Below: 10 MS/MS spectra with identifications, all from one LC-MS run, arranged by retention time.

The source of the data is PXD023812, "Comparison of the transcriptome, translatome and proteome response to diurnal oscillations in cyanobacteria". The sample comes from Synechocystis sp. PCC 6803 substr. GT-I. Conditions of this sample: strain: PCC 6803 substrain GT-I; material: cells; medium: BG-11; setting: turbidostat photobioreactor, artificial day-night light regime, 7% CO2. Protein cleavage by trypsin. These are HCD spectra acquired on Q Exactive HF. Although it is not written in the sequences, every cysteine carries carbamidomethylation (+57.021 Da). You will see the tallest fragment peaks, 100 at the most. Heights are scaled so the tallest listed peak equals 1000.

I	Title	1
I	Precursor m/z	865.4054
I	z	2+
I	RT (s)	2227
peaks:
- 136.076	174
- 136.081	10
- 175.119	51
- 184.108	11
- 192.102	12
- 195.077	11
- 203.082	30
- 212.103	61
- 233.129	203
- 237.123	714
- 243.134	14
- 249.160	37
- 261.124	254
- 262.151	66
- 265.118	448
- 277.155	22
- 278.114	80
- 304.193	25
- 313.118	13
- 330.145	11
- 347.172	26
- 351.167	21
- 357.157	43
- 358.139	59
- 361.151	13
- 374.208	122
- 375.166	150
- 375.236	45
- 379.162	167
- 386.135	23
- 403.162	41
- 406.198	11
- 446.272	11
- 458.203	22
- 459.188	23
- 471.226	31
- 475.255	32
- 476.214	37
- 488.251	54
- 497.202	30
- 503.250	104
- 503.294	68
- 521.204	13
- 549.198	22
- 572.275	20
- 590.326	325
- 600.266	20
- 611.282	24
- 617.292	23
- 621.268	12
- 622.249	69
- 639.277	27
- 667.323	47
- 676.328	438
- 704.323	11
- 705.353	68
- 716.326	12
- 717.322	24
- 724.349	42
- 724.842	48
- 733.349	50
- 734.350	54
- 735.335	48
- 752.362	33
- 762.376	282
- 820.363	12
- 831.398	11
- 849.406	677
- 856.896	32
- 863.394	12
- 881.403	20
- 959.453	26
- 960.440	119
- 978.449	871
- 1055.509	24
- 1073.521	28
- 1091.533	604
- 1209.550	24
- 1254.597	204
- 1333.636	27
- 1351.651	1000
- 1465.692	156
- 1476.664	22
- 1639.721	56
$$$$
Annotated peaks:
175.119  y1 +R
262.151  y2 +S
375.236  y3 +L
446.272  y4 +A
503.294  y5 +G
590.326  y6 +S
705.353  y7 +D
762.376  y8 +G
849.406  y9 +S
978.449  y10 +E
1091.533  y11 +L
1254.597  y12 +Y
1351.651  y13 +P
676.328  y13^2+
1465.692  y14 +N
733.349  y14^2+
265.118  b2 +TY
379.162  b3 +N
476.214  b4 +P
639.277  b5 +Y
752.362  b6 +L
881.403  b7 +E
831.398  y9-18
960.440  y10-18
1073.521  y11-18
1333.636  y13-18
667.323  y13-18^2+
724.349  y14-18^2+
724.842  y14-17^2+
361.151  b3-18
458.203  b4-18
459.188  b4-17
621.268  b5-18
622.249  b5-17
734.350  b6-18
735.335  b6-17
863.394  b7-18
237.123  a2
351.167  a3
611.282  a5
856.896  prec-17^2+
184.108  int NP-28
212.103  int NP
233.129  int PY-28
243.134  int LE
249.160  int YL-28
261.124  int PY
277.155  int YL
278.114  int YN
374.208  int PYL
375.166  int YNP
406.198  int YLE
488.251  int NPYL
503.250  int PYLE
136.076  imm Y
Peptide: TYNPYLESGDSGALSR
ID confidence: 99%
Theoretical neutral mass: 1728.7955 Da; Backbone bonds with an ion: 14 of 15

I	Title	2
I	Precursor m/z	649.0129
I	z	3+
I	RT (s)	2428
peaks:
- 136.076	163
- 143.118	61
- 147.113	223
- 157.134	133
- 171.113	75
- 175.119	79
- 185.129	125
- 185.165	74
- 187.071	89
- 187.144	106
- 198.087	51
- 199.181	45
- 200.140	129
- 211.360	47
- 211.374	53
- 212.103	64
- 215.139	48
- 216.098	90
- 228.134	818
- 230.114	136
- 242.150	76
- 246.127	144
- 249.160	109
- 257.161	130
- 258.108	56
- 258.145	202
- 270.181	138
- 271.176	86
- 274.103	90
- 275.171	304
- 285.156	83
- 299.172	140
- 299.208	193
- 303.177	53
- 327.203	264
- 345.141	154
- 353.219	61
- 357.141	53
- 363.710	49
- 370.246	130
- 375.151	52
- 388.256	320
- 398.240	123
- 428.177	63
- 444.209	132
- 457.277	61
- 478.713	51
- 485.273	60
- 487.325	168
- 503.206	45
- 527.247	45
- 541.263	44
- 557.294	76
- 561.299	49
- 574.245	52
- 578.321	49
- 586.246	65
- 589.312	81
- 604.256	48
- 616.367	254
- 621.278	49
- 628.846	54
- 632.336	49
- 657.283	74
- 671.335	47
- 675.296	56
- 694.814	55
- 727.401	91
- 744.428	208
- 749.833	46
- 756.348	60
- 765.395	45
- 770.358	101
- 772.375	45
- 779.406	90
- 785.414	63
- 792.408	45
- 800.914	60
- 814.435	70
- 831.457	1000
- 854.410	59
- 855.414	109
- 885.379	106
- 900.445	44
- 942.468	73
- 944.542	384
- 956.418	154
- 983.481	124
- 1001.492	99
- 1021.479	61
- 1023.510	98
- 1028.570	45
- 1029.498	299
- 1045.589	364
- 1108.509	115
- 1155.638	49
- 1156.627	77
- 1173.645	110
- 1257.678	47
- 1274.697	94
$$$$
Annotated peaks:
147.113  y1 +K
275.171  y2 +Q
388.256  y3 +I
487.325  y4 +V
616.367  y5 +E
744.428  y6 +Q
831.457  y7 +S
944.542  y8 +L
1045.589  y9 +T
1173.645  y10 +Q
1274.697  y11 +T
228.134  b3 +GGI
327.203  b4 +V
398.240  b5 +A
485.273  b6 +S
671.335  b8 +GE
900.445  b10 +TQ
1001.492  b11 +T
257.161  y2-18
258.145  y2-17
370.246  y3-18
727.401  y6-17
363.710  y6-18^2+
814.435  y7-17
1028.570  y9-17
1155.638  y10-18
1156.627  y10-17
578.321  y10-18^2+
1257.678  y11-17
628.846  y11-18^2+
765.395  y14-18^2+
800.914  y15-18^2+
983.481  b11-18
200.140  a3
299.208  a4
457.277  a6
143.118  int GI-28
171.113  int GI
187.071  int GE
187.144  int TL-28
198.087  int SQ-18
212.103  int TQ-18
215.139  int TL
216.098  int SQ
230.114  int TQ
242.150  int IQ
258.108  int QE
270.181  int GIV
274.103  int SGE
345.141  int SQE
375.151  int SGET
444.209  int SQEV
Peptide: GGIVASGETQTLSQEVIQK
ID confidence: 99%
Theoretical neutral mass: 1944.0164 Da; Backbone bonds with an ion: 15 of 18

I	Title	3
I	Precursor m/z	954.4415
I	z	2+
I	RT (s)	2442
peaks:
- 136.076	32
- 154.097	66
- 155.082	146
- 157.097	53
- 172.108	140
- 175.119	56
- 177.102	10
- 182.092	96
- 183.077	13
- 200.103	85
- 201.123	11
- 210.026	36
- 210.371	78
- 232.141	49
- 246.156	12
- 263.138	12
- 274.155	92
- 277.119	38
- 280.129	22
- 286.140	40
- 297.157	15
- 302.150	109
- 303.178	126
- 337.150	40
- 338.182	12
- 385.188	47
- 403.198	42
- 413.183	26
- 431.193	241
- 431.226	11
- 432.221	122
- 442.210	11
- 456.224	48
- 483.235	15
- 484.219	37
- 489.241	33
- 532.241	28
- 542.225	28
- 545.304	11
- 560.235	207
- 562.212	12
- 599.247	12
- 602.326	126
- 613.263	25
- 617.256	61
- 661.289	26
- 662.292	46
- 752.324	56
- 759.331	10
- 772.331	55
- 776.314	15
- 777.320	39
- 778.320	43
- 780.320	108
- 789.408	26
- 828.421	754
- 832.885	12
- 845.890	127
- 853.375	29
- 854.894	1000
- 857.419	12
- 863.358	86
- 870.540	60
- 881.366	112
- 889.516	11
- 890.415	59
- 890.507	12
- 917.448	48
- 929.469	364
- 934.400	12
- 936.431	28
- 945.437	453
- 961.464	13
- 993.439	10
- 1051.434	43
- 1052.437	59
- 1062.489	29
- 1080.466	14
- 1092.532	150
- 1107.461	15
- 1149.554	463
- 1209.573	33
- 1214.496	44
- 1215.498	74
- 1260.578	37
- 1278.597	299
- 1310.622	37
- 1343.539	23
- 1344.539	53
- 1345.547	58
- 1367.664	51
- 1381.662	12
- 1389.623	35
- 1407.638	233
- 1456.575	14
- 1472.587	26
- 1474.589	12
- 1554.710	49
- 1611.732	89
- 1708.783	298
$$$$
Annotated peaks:
175.119  y1 +R
232.141  y2 +G
303.178  y3 +A
432.221  y4 +E
545.304  y5 +I
602.326  y6 +G
828.421  y8 +PE
929.469  y9 +T
1092.532  y10 +Y
1149.554  y11 +G
1278.597  y12 +E
1407.638  y13 +E
1554.710  y14 +F
1611.732  y15 +G
1708.783  y16 +P
854.894  y16^2+
890.415  y17^2+ +A
200.103  b2 +QA
297.157  b3 +P
759.331  b7
1080.466  b10 +GYT
1260.578  y12-18
1389.623  y13-18
845.890  y16-18^2+
182.092  b2-18
183.077  b2-17
280.129  b3-17
337.150  b4-17
483.235  b5-18
484.219  b5-17
613.263  b6-17
172.108  a2
945.437  prec-18^2+
155.082  int PG
277.119  int FE
302.150  int PGF
431.193  int PGFE
560.235  int PGFEE
617.256  int PGFEEG
136.076  imm Y
Peptide: QAPGFEEGYTPEGIEAGR
ID confidence: 99%
Theoretical neutral mass: 1906.8697 Da; Backbone bonds with an ion: 16 of 17

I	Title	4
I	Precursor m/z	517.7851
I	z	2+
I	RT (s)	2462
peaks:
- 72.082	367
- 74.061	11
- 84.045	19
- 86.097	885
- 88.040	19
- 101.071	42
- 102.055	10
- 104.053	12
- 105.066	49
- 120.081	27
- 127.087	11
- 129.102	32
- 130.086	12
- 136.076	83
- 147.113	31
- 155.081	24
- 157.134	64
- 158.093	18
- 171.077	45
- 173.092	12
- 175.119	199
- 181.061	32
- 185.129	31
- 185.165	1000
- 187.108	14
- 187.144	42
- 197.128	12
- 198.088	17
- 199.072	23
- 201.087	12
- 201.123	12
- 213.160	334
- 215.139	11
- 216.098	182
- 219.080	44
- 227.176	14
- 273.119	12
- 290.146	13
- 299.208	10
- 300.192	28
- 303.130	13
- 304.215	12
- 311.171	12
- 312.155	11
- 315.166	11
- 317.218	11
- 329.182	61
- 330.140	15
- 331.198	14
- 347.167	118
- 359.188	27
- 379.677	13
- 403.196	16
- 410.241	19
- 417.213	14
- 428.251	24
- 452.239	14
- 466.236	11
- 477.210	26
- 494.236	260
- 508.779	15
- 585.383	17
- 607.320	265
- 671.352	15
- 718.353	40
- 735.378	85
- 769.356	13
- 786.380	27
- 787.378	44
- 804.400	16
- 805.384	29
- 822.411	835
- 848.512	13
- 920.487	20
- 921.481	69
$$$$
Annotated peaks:
175.119  y1 +R
290.146  y2 +D
347.167  y3 +G
494.236  y4 +F
607.320  y5 +L
735.378  y6 +Q
822.411  y7 +S
921.481  y8 +V
213.160  b2 +LV
300.192  b3 +S
428.251  b4 +Q
158.093  y1-17
273.119  y2-17
330.140  y3-17
477.210  y4-17
718.353  y6-17
359.188  y6-18^2+
804.400  y7-18
805.384  y7-17
403.196  y7-17^2+
452.239  y8-18^2+
410.241  b4-18
185.165  a2
508.779  prec-18^2+
187.108  int VS
198.088  int SQ-18
216.098  int SQ
311.171  int SQL-18
315.166  int VSQ
329.182  int SQL
72.082  imm V
84.045  imm Q-17
86.097  imm L/I
88.040  imm D
101.071  imm Q
120.081  imm F
Peptide: LVSQLFGDR
ID confidence: 99%
Theoretical neutral mass: 1033.5556 Da; Backbone bonds with an ion: 8 of 8

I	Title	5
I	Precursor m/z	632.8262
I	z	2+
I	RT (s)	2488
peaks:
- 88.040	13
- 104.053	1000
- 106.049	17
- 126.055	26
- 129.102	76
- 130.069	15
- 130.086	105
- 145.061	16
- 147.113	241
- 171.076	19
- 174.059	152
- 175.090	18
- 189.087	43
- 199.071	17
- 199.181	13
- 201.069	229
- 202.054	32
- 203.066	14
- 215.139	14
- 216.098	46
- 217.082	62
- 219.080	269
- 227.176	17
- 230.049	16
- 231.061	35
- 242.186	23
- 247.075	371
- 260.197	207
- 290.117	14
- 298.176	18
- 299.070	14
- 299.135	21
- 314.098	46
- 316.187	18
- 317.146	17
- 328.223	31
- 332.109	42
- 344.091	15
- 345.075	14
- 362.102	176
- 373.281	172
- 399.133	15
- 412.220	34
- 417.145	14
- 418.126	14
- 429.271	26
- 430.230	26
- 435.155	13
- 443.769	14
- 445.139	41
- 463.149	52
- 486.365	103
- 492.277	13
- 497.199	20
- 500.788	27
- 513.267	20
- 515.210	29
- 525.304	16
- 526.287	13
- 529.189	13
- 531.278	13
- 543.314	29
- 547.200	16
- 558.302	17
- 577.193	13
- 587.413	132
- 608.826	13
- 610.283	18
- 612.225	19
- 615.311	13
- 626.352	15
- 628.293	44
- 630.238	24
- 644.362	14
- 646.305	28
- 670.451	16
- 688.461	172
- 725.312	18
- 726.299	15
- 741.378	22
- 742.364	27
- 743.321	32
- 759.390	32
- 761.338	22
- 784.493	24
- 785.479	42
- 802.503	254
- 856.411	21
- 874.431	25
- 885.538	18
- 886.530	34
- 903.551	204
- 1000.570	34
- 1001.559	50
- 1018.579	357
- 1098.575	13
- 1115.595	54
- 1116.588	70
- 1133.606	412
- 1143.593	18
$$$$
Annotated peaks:
147.113  y1 +K
260.197  y2 +L
373.281  y3 +L
486.365  y4 +L
587.413  y5 +T
688.461  y6 +T
802.503  y7 +N
903.551  y8 +T
1018.579  y9 +D
1133.606  y10 +D
247.075  b2 +MD
362.102  b3 +D
463.149  b4 +T
577.193  b5 +N
129.102  y1-18
130.086  y1-17
242.186  y2-18
670.451  y6-18
784.493  y7-18
785.479  y7-17
885.538  y8-18
886.530  y8-17
443.769  y8-17^2+
1000.570  y9-18
1001.559  y9-17
500.788  y9-18^2+
1115.595  y10-18
1116.588  y10-17
558.302  y10-18^2+
344.091  b3-18
445.139  b4-18
219.080  a2
435.155  a4
189.087  int DT-28
199.071  int DT-18
199.181  int LL-28
203.066  int DD-28
215.139  int TL
216.098  int TN
217.082  int DT
227.176  int LL
231.061  int DD
298.176  int TTL-18
299.135  int TNT-18
314.098  int DDT-18
316.187  int TTL
317.146  int TNT
328.223  int TLL
332.109  int DDT
429.271  int TTLL
430.230  int NTTL
88.040  imm D
104.053  imm M
Peptide: MDDTNTTLLLK
ID confidence: 99%
Theoretical neutral mass: 1263.6381 Da; Backbone bonds with an ion: 10 of 10

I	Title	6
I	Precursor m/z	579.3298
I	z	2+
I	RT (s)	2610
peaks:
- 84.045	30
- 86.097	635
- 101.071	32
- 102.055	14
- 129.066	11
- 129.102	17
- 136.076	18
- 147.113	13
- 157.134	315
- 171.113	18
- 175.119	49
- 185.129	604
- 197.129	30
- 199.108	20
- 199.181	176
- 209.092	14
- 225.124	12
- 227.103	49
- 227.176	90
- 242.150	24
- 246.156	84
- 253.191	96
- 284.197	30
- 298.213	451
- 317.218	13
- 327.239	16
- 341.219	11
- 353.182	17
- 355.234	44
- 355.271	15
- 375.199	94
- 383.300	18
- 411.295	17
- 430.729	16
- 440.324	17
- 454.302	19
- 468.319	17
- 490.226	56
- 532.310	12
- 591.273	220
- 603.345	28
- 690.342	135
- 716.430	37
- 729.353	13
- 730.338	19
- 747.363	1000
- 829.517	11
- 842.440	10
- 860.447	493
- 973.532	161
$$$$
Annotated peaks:
175.119  y1 +R
246.156  y2 +A
375.199  y3 +E
490.226  y4 +D
591.273  y5 +T
690.342  y6 +V
747.363  y7 +G
860.447  y8 +L
430.729  y8^2+
973.532  y9 +L
185.129  b2 +AL
298.213  b3 +L
411.295  b4 +L
468.319  b5 +G
729.353  y7-18
730.338  y7-17
842.440  y8-18
157.134  a2
383.300  a4
440.324  a5
171.113  int LG
199.181  int LL-28
227.176  int LL
284.197  int LLG
84.045  imm E-18
86.097  imm L/I
102.055  imm E
Peptide: ALLLGVTDEAR
ID confidence: 99%
Theoretical neutral mass: 1156.6452 Da; Backbone bonds with an ion: 9 of 10
Further peaks fit a co-eluting peptide: EIQQYNQILASQGLK, charge 3, m/z 578.31; its peaks: y1 147.113, y3 317.218, y5 532.310, y6 603.345, y7 716.430, y8 829.517

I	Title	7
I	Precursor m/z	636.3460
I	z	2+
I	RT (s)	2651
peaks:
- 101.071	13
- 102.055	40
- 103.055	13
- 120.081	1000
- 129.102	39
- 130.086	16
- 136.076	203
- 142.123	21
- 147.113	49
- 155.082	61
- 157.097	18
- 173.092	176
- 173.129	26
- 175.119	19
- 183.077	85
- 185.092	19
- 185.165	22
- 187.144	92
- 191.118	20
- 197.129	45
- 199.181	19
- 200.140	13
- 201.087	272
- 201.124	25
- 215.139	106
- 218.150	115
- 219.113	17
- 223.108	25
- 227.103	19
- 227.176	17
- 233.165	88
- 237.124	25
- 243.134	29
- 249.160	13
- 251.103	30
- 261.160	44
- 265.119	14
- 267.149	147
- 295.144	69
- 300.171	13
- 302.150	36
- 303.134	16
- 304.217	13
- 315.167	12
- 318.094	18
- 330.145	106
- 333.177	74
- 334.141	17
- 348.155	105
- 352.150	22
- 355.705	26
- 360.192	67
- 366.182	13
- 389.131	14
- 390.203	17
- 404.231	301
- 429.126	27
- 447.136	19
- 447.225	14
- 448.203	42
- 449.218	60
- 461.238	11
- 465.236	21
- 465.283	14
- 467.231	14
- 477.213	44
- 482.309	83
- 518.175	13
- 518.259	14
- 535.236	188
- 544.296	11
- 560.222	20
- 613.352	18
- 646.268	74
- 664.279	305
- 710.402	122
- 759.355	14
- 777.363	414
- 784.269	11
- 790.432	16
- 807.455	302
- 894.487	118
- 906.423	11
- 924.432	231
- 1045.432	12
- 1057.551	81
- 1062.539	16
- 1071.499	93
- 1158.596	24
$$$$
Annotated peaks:
175.119  y1 +R
482.309  y4 +PPL
613.352  y5 +M
710.402  y6 +P
355.705  y6^2+
807.455  y7 +P
404.231  y7^2+
894.487  y8 +S
1057.551  y9 +Y
1158.596  y10 +T
215.139  b2 +IT
465.236  b4 +YS
465.283  y4-17
790.432  y7-17
197.129  b2-18
360.192  b3-18
447.225  b4-18
187.144  a2
334.141  int TYS-18
352.150  int TYS
136.076  imm Y
Peptide: ITYSPPMPPLR
ID confidence: 99%
Theoretical neutral mass: 1270.6744 Da; Backbone bonds with an ion: 8 of 10
Further peaks fit a co-eluting peptide: EAFFLESDDAK, charge 2, m/z 636.29; its peaks: y1 147.113, b2 201.087, y2 218.150, y3 333.177, b3 348.155, y4 448.203, y5 535.236, y6 664.279, y7 777.363, y8 924.432, y9 1071.499

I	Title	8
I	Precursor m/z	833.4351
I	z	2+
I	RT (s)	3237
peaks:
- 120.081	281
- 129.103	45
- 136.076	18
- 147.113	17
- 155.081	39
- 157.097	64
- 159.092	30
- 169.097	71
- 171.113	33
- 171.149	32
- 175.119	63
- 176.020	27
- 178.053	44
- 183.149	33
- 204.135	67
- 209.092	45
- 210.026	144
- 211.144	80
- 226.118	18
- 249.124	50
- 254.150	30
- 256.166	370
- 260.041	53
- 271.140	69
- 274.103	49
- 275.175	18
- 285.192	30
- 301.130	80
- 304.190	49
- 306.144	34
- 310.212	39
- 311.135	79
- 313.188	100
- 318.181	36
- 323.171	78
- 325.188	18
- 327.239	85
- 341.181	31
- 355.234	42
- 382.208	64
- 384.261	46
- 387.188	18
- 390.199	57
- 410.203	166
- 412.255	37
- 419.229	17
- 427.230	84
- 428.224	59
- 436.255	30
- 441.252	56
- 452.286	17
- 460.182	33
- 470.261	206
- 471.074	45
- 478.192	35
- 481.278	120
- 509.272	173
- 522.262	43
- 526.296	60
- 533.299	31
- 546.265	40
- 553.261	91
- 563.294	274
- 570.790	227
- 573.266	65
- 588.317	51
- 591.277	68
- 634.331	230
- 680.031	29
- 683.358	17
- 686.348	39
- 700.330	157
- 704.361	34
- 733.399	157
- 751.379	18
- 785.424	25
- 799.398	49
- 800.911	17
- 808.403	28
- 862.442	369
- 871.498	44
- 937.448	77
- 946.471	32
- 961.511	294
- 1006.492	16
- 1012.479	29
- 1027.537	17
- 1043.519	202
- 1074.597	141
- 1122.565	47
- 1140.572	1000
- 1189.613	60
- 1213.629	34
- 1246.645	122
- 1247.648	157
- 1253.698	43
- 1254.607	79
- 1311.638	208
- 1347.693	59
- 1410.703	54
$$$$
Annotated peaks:
147.113  y1 +K
204.135  y2 +G
390.199  y4 +GE
553.261  y5 +Y
700.330  y6 +F
799.398  y7 +V
946.471  y8 +F
1043.519  y9 +P
522.262  y9^2+
1140.572  y10 +P
570.790  y10^2+
1254.607  y11 +N
1311.638  y12 +G
1410.703  y13 +V
157.097  b2 +VG
256.166  b3 +V
355.234  b4 +V
412.255  b5 +G
526.296  b6 +N
1122.565  y10-18
509.272  b6-17
129.103  a2
327.239  a4
384.261  a5
271.140  int VGN
313.188  int GVVG
441.252  int PPFV
588.317  int PPFVF
751.379  int PPFVFY
120.081  imm F
136.076  imm Y
Peptide: VGVVGNPPFVFYGEGK
ID confidence: 99%
Theoretical neutral mass: 1664.8562 Da; Backbone bonds with an ion: 13 of 15
Further peaks fit a co-eluting peptide: LGFTGDLVEVAPGYAR, charge 2, m/z 832.94; its peaks: b2 171.113, y1 175.119, b3 318.181, b4 419.229, y5 563.294, b6 591.277, y6 634.331, b7 704.361, y7 733.399, y8 862.442, y9 961.511, y10 1074.597, y12 1246.645, y13 1347.693

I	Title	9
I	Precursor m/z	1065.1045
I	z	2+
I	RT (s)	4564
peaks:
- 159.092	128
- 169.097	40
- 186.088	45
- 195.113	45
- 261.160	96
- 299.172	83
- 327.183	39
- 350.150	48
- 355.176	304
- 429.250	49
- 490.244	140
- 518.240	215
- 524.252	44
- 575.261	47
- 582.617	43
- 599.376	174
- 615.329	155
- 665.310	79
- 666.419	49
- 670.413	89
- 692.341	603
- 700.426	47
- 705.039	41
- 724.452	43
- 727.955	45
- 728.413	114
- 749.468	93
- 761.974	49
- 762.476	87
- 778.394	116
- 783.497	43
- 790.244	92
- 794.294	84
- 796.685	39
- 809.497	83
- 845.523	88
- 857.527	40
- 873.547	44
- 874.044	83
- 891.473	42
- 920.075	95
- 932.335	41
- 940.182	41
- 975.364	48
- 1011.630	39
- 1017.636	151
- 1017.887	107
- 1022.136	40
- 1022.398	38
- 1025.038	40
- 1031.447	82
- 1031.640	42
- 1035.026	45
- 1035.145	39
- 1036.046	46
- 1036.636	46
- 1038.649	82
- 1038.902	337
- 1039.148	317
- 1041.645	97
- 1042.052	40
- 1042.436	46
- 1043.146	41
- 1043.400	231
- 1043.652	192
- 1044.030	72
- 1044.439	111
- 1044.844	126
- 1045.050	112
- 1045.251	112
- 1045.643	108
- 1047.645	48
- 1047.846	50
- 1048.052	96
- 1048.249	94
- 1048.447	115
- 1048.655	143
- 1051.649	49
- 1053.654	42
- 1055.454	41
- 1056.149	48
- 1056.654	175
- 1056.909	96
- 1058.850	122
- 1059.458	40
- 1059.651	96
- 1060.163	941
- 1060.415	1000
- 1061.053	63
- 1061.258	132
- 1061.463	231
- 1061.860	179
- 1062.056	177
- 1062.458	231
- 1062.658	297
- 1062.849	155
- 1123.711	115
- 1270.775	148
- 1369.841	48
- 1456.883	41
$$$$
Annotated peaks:
599.376  y5
670.413  y6 +A
783.497  y7 +L
1123.711  y11
1270.775  y12 +F
1369.841  y13 +V
1456.883  y14 +S
186.088  b2 +AN
299.172  b3 +L
Peptide: ANLMAATSVFGGILLAPELIK
ID confidence: 90%
Theoretical neutral mass: 2128.1966 Da; Backbone bonds with an ion: 9 of 20

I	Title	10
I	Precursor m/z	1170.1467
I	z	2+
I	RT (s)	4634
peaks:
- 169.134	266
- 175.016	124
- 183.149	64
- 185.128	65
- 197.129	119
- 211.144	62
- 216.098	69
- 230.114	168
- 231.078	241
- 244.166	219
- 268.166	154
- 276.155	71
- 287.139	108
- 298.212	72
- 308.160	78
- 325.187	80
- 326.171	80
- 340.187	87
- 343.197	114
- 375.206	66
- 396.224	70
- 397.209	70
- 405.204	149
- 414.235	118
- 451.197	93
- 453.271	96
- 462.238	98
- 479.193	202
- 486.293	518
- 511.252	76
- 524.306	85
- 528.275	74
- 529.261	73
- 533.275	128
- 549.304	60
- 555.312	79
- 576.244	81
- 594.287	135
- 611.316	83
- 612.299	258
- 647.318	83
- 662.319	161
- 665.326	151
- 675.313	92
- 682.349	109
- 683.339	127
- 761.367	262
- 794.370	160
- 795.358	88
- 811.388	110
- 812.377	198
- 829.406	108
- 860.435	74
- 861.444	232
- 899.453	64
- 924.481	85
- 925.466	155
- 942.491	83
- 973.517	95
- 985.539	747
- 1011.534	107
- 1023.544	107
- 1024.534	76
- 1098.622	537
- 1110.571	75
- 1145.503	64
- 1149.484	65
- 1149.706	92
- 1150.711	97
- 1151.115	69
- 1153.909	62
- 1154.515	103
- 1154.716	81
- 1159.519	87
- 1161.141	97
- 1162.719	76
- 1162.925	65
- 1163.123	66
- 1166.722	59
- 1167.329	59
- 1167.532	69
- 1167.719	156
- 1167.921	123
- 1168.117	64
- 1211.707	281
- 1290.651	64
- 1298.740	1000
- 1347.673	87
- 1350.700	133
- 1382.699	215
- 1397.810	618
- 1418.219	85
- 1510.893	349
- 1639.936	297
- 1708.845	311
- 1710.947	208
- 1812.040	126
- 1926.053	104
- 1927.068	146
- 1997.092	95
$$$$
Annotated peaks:
244.166  y2 +PK
375.206  y3 +M
462.238  y4 +S
533.275  y5 +A
662.319  y6 +E
985.539  y9 +PLI
1098.622  y10 +L
1211.707  y11 +I
1298.740  y12 +S
1397.810  y13 +V
1510.893  y14 +L
1639.936  y15 +E
1926.053  y18 +NTA
1997.092  y19 +A
230.114  b2 +QT
343.197  b3 +L
414.235  b4 +A
528.275  b5 +N
829.406  b8 +TAE
942.491  b9 +L
325.187  b3-18
326.171  b3-17
396.224  b4-18
397.209  b4-17
511.252  b5-17
611.316  b6-18
612.299  b6-17
682.349  b7-18
683.339  b7-17
811.388  b8-18
812.377  b8-17
924.481  b9-18
925.466  b9-17
1023.544  b10-18
1024.534  b10-17
1110.571  b11-18
1161.141  prec-18^2+
183.149  int LP-28
185.128  int LA
211.144  int LP
216.098  int NT
453.271  int PLIE
524.306  int PLIEA
1927.068  y18 M+1
Peptide: QTLANTAELVSILPLIEASMPK
ID confidence: 99%
Theoretical neutral mass: 2338.2818 Da; Backbone bonds with an ion: 16 of 21